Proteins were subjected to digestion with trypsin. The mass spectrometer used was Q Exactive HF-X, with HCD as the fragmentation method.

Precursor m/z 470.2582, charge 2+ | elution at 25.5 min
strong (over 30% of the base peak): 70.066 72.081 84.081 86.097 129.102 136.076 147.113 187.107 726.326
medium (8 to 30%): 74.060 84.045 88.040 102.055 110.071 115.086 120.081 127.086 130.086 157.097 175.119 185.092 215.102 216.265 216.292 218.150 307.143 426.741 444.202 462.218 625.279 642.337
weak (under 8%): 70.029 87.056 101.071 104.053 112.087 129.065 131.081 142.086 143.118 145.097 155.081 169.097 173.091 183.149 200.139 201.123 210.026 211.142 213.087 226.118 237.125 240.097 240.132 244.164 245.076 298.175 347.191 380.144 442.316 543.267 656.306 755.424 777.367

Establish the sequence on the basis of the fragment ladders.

From precursor m/z 470.2582 and charge 2+, the neutral mass comes to 938.502 Da.

y series | from C-terminus | start H2O + H+ (19.018):
y1 147.113: +128.095 = K
y2 307.143: +160.030 = C(+57.02)
y3 444.202: +137.059 = H
y4 543.267: +99.065 = V
y5 642.337: +99.070 = V
y6 755.424: +113.087 = L/I
End of the y ladder to MH+: 184.09 = perhaps P + S (order unknown)

Stepping through the b ions from the N-terminus, beginning from a proton (1.007):
b2 185.092: +184.085 = perhaps P + S (order unknown)
b3 298.175: +113.083 = L/I

These steps get as far as (184.085 Da)LVVHC[Carbamidomethyl]K, leaving the gaps open. L is written for L/I.

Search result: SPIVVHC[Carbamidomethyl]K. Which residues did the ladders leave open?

- SP: calculated 184.085, observed 184.085
Its calculated mass is 938.501 Da, and the precursor gives 938.502.

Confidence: 0.99
Assigned peaks: 70.066 imm(P), 72.081 imm(V), 84.081 imm(K-NH3), 86.097 imm(L/I), 110.071 imm(H), 129.102 y1-H2O+, 130.086 y1-NH3+, 147.113 y1+, 157.097 a2+, 185.092 b2+, 298.175 b3+, 307.143 y2+, 426.741 y7++, 444.202 y3+, 543.267 y4+, 642.337 y5+, 755.424 y6+